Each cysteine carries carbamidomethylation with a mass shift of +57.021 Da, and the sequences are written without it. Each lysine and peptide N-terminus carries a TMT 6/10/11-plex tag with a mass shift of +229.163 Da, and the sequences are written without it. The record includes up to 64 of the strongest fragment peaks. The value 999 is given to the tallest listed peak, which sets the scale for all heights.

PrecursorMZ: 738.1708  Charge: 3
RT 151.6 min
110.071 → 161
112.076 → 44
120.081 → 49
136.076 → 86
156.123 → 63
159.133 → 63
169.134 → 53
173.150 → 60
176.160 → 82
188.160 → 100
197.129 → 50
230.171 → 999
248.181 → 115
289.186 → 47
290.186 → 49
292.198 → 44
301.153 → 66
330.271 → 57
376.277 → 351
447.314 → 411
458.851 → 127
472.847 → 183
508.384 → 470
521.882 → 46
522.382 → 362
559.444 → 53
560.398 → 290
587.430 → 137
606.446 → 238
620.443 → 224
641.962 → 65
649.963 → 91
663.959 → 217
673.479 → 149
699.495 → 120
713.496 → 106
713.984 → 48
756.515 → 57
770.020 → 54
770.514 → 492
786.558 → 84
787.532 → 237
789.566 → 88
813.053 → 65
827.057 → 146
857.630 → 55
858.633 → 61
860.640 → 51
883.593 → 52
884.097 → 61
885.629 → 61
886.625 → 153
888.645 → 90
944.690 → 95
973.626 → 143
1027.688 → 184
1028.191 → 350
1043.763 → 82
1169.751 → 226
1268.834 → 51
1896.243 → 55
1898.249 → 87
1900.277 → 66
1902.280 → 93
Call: KKVPVSVNLLAK
Certainty: confident, 99%
Modifications: only the fixed ones
Molecular formula: C92[13C]16H190N20[15N]4O23
Calculated mass: 2211.4854 Da
Share of listed intensity explained: 56%
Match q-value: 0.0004
Protein match: Ribosomal L1 domain-containing protein 1 (Rsl1d1, Q8BVY0)
Protein positions: 176-187
Annotation:
- y1, 376.28
- y2, 447.31
- y3, 560.40
- y4, 673.48
- y5, 787.53
- y7, 973.63
- y9, 1169.75
- b1, 587.43
- b2, 944.69
- b2 2+, 472.85
- b3, 1043.76
- b3 2+, 522.38
- b5 2+, 620.44
- b6 2+, 663.96
- b7 2+, 713.50
- b8 2+, 770.51
- b9 2+, 827.06
- b10 2+, 883.59
- internal VP-CO, 169.13
- internal VP, 197.13
- internal SVN, 301.15
- tag ion, 230.17
- b10 2+ isotope, 884.10

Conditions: The sample comes from Mus musculus. Sample conditions: strain: C3H/10T1/2; material: cell lysate; extract: 4xS1m aptamer RNA pulldown, RNase A eluate. The enzyme used for digestion was trypsin. Tandem mass spectra were obtained on LTQ Orbitrap Elite by means of HCD fragmentation.